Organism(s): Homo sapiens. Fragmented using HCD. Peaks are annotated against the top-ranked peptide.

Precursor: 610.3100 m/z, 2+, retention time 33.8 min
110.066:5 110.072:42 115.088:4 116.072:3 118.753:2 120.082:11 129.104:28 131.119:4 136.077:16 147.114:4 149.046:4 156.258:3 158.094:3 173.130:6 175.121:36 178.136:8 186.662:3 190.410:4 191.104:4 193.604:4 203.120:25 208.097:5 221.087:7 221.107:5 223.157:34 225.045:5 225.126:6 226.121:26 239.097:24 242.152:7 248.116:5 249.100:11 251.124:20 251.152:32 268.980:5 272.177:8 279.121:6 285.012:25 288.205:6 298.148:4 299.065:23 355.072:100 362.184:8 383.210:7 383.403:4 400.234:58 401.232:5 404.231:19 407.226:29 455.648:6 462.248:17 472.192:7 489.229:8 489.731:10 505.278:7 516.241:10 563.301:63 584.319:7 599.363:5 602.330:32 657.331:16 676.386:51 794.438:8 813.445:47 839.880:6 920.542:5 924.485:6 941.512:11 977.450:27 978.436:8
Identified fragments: 110.072: H immonium, 120.082: F immonium, 136.077: Y immonium, 158.094: y1-NH3, 175.121: y1, 251.124: a2, 279.121: b2, 383.210: y3-NH3, 400.234: y3, 407.226: y6²⁺, 563.301: y4, 657.331: b5, 676.386: y5, 813.445: y6, 924.485: y7-NH3, 941.512: y7
Likeliest peptide: FMQHLYPQR [confident]
Modified residues: none; Elemental formula: C56H82N16O13S; Mass error: +7.1 ppm; Share of listed intensity explained: 39%; Bond coverage: 6 of 8; Source protein: tRNA wybutosine-synthesizing protein 5 (TYW5, A2RUC4); Location: 19-27